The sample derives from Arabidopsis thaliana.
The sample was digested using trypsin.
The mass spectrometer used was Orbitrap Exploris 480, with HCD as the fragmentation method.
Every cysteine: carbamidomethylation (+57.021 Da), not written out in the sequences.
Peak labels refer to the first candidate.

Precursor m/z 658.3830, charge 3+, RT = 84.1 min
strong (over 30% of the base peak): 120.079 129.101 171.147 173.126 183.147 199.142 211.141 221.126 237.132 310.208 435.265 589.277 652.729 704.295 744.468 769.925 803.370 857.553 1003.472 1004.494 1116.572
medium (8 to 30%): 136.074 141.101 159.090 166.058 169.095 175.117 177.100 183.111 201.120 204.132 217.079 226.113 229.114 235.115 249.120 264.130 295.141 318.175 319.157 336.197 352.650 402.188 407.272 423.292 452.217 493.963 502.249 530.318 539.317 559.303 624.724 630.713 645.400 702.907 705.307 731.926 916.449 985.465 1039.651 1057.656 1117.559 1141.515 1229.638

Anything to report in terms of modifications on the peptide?
No, none to report.

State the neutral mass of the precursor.
1972.127 Da, which is the difference m/z − 1.00728 multiplied by 3.

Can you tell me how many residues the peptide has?
It contains 17 residues.

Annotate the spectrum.
175.117 y(1) | 452.217 y(3) | 589.277 y(4) | 295.141 y(4) 2+ | 704.295 y(5) | 352.650 y(5) 2+ | 803.370 y(6) | 402.188 y(6) 2+ | 916.449 y(7) | 1003.472 y(8) | 502.249 y(8) 2+ | 1116.572 y(9) | 1229.638 y(10) | 769.925 y(13) 2+ | 559.303 y(14) 3+ | 199.142 b(2) | 435.265 b(4) | 645.400 b(6) | 744.468 b(7) | 857.553 b(8) | 1057.656 b(10) | 985.465 y(8)-H2O | 1039.651 b(10)-H2O | 171.147 a(2) | 407.272 a(4) | 310.208 int. PLV | 336.197 int. VVH | 423.292 int. PLVL | 136.074 immonium Y

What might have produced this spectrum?
  VVVHPLVLLSIVDHYNR (very strong)